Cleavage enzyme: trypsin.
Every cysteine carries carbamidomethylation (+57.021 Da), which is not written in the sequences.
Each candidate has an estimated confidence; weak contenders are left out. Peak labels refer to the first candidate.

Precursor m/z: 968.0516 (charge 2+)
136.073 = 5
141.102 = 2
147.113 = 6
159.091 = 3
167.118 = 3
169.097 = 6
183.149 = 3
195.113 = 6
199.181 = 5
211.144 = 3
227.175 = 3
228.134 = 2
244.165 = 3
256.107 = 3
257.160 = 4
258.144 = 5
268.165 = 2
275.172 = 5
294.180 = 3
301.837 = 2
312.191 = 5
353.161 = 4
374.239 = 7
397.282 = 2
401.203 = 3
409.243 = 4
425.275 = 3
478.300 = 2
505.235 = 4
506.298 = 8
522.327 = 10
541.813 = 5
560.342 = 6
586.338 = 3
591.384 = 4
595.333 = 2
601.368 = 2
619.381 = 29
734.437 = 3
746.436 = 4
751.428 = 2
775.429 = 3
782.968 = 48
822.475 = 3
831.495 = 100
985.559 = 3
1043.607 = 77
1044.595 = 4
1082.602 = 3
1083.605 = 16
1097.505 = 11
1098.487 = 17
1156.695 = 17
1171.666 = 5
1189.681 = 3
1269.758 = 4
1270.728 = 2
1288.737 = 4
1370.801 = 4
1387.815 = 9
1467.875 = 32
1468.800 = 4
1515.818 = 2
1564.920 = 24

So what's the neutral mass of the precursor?
M = (m/z − 1.00728) × 2 = 1934.089 Da.

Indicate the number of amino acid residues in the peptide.
Number of residues: 18.

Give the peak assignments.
[(147.113, "y1"), (275.172, "y2"), (374.239, "y3"), (560.342, "y5"), (746.436, "y7"), (1043.607, "y10"), (1156.695, "y11"), (1269.758, "y12"), (1370.801, "y13"), (1467.875, "y14"), (734.437, "y14++"), (1564.920, "y15"), (782.968, "y15++"), (831.495, "y16++"), (1189.681, "b11"), (257.160, "y2-H2O"), (258.144, "y2-NH3"), (822.475, "y16-H2O++"), (256.107, "b2-H2O"), (353.161, "b3-H2O"), (1171.666, "b11-H2O"), (167.118, "PP-CO internal"), (183.149, "IP-CO internal"), (195.113, "PP internal"), (199.181, "LI-CO internal"), (211.144, "IP internal"), (227.175, "LI internal"), (228.134, "VQ internal"), (294.180, "PTL-H2O internal"), (312.191, "PTL internal"), (409.243, "PPTL internal"), (425.275, "PTLI internal"), (506.298, "PPPTL internal"), (522.327, "PPTLI internal"), (619.381, "PPPTLI internal"), (159.091, "W immonium")]

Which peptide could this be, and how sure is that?
WSPPPTLIPSLSVSVVQK
Est. probability: 99%

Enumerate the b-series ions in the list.
b11.

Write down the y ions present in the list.
y1, y2, y3, y5, y7, y10, y11, y12, y13, y14, y15 and y16.